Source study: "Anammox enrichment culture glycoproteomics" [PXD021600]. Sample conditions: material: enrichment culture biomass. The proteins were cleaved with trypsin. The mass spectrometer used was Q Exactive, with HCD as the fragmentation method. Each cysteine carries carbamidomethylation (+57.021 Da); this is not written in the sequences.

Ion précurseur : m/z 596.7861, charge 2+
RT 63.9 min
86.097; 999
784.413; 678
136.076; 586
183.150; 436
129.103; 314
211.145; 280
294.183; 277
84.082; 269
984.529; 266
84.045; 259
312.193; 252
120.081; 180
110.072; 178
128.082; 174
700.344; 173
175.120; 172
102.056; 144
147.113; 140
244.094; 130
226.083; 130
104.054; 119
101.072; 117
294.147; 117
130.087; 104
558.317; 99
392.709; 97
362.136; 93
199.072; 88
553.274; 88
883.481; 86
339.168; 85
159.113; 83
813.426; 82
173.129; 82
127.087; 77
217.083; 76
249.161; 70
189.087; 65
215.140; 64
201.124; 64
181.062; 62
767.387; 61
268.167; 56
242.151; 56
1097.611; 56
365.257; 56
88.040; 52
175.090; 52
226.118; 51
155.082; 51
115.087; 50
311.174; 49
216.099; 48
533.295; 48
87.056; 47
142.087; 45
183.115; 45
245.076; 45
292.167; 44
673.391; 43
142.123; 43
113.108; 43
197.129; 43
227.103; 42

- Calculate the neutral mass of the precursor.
  The expression (m/z − 1.00728) × 2 evaluates to 1191.558 Da.

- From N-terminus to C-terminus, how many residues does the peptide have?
  The peptide has 9 residues.

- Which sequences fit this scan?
  1. DTYLFYTNR, near certain, 99%

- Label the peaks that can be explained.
  imm. L/I = 86.097; imm. N = 87.056; a1 = 88.040; imm. F = 120.081; imm. Y = 136.076; y1 = 175.120; a2 = 189.087; b2-H2O = 199.072; b2 = 217.083; b3-H2O = 362.136; y4 = 553.274; y5 = 700.344; y6 = 813.426

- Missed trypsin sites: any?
  No.